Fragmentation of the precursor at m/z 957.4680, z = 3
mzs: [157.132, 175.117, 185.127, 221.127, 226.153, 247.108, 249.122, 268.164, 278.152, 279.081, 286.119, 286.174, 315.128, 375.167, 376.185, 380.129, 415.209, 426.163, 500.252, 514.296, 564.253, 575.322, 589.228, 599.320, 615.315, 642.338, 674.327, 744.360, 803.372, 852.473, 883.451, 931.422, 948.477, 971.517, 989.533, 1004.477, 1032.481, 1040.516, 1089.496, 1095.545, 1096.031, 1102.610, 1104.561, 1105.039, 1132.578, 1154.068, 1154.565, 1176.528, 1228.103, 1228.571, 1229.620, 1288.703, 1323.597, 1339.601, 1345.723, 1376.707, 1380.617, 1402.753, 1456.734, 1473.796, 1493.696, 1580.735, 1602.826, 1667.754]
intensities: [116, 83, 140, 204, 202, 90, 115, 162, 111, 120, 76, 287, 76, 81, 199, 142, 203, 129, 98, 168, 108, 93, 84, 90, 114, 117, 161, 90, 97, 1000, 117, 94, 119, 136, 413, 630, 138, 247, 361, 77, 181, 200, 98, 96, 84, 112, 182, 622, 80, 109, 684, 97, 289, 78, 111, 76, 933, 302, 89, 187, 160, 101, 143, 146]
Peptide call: LATMM[Oxidation]VQGQEYEAGGSVIHPLNLHMK
How sure: 70%
Also possible: LATM[Oxidation]MVQGQEYEAGGSVIHPLNLHMK (confidence 25%)
Protein match: Prenylcysteine oxidase 1 (PCYOX1, Q9UHG3) | Location: 75-100
Annotation, assuming the first: 278.152 is y2 +MK, 415.209 is y3 +H, 642.338 is y5 +NL, 852.473 is y7 +PL, 989.533 is y8 +H, 1102.610 is y9 +I, 1288.703 is y11 +SV, 1345.723 is y12 +G, 1402.753 is y13 +G, 1473.796 is y14 +A, 1602.826 is y15 +E, 883.451 is y16^2 +Y, 1040.516 is y19^2 +GQE, 1104.561 is y20^2 +Q, 1154.068 is y21^2 +V, 185.127 is b2 +LA, 286.174 is b3 +T, 564.253 is b5 +MM[Oxidation], 1228.571 is b23^2, 1095.545 is y20-H2O^2, 1096.031 is y20-NH3^2, 268.164 is b3-H2O, 500.252 is b5-CH4SO, 599.320 is b6-CH4SO, 157.132 is a2, 315.128 is int GQE, 375.167 is int M[Oxidation]VQ, 380.129 is int TMM[Oxidation], 575.322 is int PLNLH, 1154.565 is y21^2 isotope
Probably co-isolated: TFSSLGFSGTQEC[Carbamidomethyl]PELR/2 at m/z 958.44, with 175.117 is y1, 249.122 is b2, 514.296 is y4, 674.327 is y5, 803.372 is y6, 931.422 is y7, 1089.496 is y9, 1176.528 is y10, 1323.597 is y11, 1380.617 is y12, 1493.696 is y13, 1580.735 is y14, 1667.754 is y15

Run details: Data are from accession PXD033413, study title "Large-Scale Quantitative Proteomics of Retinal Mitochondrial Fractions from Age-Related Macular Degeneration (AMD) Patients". The sample was sourced from Homo sapiens. Sample conditions: material: retinal pigment epithelium, organelle-enriched fraction; clinical group: no AMD (Minnesota Grading System stage 1). Digestion protease: trypsin. Instrument used: Orbitrap Fusion Lumos.